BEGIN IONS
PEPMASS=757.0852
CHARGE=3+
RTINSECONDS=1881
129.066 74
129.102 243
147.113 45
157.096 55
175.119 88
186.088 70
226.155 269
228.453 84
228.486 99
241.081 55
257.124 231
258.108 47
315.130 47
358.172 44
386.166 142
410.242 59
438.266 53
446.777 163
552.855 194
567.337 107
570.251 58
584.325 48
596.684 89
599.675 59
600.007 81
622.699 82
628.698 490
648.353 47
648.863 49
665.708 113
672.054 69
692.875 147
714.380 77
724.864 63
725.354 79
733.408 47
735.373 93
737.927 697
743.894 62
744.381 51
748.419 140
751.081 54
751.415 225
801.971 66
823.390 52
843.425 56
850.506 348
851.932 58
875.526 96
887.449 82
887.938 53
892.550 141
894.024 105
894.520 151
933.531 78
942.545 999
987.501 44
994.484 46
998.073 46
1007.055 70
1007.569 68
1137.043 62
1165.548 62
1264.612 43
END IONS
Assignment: AGQEPSPKPGTDVIPAAPRKPR 99%
PTMs: none | Mass error: -0.0 ppm | Intensity explained: 61% | Protein: FLYWCH-type zinc finger-containing protein 1 (FLYWCH1, Q4VC44) | Location: 16-37 | Species: Homo sapiens | Precursor neutral mass: 2268.234 Da
Annotated peaks: y1 (175.119) | y8 (892.550) | y8++ (446.777) | y10++ (552.855) | y14++ (737.927) | y15++ (801.971) | y16++ (850.506) | y17++ (894.024) | y18++ (942.545) | y19++ (1007.055) | y21+++ (733.408) | b2 (129.066) | b3 (257.124) | b4 (386.166) | b6 (570.251) | b12 (1165.548) | b13 (1264.612) | y8-NH3 (875.526) | y8-NH3++ (438.266) | y18-H2O++ (933.531) | y19-H2O++ (998.073) | a4 (358.172) | precursor-H2O+++ (751.081) | precursor-NH3+++ (751.415) | int. GQ (186.088) | int. PK (226.155) | int. QE (258.108) | int. GQE (315.130) | int. PSPK (410.242) | y17++ 13C (894.520)

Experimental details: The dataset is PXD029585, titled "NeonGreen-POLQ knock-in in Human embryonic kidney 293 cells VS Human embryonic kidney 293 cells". Sample from Homo sapiens. Cleavage enzyme: trypsin. Spectra were acquired by HCD fragmentation; the instrument was Orbitrap Exploris 480.